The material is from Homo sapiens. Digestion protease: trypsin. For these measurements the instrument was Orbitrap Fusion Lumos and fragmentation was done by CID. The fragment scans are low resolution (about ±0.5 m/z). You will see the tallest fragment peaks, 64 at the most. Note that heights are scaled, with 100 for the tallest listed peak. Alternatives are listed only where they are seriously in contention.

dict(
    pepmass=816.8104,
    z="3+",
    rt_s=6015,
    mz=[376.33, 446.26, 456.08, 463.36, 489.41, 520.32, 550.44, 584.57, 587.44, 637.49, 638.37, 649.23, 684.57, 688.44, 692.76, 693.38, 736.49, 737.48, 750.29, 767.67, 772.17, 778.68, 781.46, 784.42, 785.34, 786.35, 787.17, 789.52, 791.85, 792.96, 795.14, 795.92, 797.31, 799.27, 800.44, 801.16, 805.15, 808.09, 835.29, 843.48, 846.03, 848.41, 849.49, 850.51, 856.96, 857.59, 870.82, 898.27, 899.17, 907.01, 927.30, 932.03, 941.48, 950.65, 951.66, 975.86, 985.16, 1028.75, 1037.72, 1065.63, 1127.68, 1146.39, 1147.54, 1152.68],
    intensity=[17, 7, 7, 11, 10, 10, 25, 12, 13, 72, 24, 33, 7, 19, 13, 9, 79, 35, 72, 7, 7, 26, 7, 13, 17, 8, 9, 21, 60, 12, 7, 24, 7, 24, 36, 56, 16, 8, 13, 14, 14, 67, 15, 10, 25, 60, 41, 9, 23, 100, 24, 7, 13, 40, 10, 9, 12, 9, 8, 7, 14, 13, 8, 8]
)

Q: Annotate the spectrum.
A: 376.33 [y1], 446.26 [y2-NH3], 456.08 [b4++], 463.36 [y2], 550.44 [y3], 584.57 [b6++], 587.44 [b1], 637.49 [y4], 638.37 [y4 M+1], 649.23 [b7++], 684.57 [b2], 692.76 [b8++], 736.49 [y5], 737.48 [y5 M+1], 750.29 [b9++], 800.44 [b10++], 856.96 [b11++], 907.01 [b12++], 950.65 [y7], 951.66 [y7 M+1], 1065.63 [y8], 1152.68 [y9]

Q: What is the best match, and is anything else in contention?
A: (tmt)-K(tmt)PLIQEESDTIVSSSK(tmt) [firm]

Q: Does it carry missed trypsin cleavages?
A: Zero missed sites.